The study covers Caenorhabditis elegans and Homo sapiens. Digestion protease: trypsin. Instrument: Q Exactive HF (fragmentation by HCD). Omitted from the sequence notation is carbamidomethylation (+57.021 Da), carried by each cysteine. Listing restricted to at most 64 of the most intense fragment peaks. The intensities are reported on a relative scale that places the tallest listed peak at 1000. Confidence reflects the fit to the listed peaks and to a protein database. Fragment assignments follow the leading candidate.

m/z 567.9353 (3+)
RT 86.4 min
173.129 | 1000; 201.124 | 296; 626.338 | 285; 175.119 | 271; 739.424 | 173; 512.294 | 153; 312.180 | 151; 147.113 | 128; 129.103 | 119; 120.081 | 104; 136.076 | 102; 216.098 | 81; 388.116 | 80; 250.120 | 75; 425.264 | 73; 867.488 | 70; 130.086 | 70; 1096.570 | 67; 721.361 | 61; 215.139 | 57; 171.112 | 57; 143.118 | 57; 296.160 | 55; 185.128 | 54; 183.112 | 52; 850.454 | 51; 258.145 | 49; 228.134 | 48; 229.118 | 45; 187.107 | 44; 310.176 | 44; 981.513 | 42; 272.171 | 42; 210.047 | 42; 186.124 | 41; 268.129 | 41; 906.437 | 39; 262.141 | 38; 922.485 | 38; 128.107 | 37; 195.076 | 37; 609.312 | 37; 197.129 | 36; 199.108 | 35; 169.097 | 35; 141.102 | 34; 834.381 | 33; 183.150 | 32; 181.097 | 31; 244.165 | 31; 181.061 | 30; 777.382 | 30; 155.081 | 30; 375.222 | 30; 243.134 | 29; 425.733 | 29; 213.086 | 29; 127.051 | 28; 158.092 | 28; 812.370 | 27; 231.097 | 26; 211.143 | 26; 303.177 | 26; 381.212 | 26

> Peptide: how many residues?
14 amino acid residues.

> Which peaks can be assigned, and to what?
175.119: y1, 312.180: y2, 425.264: y3, 512.294: y4, 626.338: y5, 739.424: y6, 867.488: y7, 981.513: y8, 201.124: b2, 158.092: y1-NH3, 609.312: y5-NH3, 850.454: y7-NH3, 425.733: y7-NH3(2+), 183.112: b2-H2O, 173.129: a2, 215.139: LE-CO internal, 228.134: LN internal, 243.134: LE internal

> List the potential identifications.
SLEEM[+15.9949]DNQLNSLHR
Chance of being right: 0.99

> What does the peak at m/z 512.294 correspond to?
Assignment for m/z 512.294: y4, i.e. the last 4 residues (SLHR), charge 1+.

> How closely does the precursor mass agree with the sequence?
Computed m/z 567.9335, giving +3.1 ppm error.